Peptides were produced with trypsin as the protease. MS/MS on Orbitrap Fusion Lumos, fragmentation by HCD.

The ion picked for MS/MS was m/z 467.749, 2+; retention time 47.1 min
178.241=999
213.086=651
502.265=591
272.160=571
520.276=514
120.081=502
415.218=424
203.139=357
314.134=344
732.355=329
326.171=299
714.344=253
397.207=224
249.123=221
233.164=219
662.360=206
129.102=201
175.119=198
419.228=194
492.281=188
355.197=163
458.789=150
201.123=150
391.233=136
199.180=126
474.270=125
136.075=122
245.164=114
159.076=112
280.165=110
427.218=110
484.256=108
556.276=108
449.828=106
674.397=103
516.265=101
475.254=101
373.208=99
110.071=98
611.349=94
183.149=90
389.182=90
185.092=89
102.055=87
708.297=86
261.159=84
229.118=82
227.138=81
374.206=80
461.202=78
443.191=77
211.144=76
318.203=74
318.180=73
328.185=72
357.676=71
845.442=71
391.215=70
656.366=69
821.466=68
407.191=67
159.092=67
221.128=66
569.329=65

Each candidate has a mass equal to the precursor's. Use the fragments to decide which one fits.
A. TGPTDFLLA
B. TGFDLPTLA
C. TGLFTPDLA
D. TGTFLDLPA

C, namely TGLFTPDLA.

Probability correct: 99%
Matched peaks: y2 = 203.139; y4 = 415.218; y5 = 516.265; b2 = 159.076; b3 = 272.160; b4 = 419.228; b5 = 520.276; b7 = 732.355; b8 = 845.442; y4-H2O = 397.207; b5-H2O = 502.265; b7-H2O = 714.344; a4 = 391.233; a5 = 492.281; int. TPD = 314.134; int. GLF = 318.180; int. PDL = 326.171; int. TPDL = 427.218; int. FTPD = 461.202; imm F = 120.081